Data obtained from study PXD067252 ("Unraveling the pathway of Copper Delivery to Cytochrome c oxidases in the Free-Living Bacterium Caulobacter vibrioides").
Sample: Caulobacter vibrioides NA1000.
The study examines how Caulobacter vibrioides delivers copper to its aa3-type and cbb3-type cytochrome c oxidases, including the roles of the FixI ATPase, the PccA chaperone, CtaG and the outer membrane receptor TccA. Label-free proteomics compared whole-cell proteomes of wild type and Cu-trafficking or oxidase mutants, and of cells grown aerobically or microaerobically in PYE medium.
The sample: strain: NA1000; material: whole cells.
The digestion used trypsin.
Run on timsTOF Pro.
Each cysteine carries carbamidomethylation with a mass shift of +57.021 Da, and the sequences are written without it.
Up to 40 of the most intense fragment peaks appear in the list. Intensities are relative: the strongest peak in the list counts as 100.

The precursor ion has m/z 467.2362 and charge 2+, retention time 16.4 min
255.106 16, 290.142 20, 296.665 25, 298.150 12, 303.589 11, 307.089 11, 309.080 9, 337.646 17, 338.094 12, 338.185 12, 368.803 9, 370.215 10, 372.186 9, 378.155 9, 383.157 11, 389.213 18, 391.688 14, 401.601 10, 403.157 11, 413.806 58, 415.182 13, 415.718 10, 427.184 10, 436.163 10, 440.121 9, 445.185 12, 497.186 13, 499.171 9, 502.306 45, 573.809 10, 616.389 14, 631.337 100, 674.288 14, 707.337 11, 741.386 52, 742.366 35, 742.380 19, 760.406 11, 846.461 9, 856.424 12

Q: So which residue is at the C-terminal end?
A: Arginine, symbol R.

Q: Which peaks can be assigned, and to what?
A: y2 +DR = 290.14 | y3 +V = 389.21 | y4 +L = 502.31 | y5 +E = 631.34 | y3-17 = 372.19 | y6-18 = 741.39 | y6-17 = 742.38

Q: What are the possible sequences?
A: SSQELVDR
Reliability: 99%

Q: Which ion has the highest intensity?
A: What appears at m/z 631.337 is y5, namely the last 5 residues (ELVDR), charge 1+.

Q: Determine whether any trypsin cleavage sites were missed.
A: Missed cleavages: none.

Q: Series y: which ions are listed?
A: y2, y3, y4 and y5.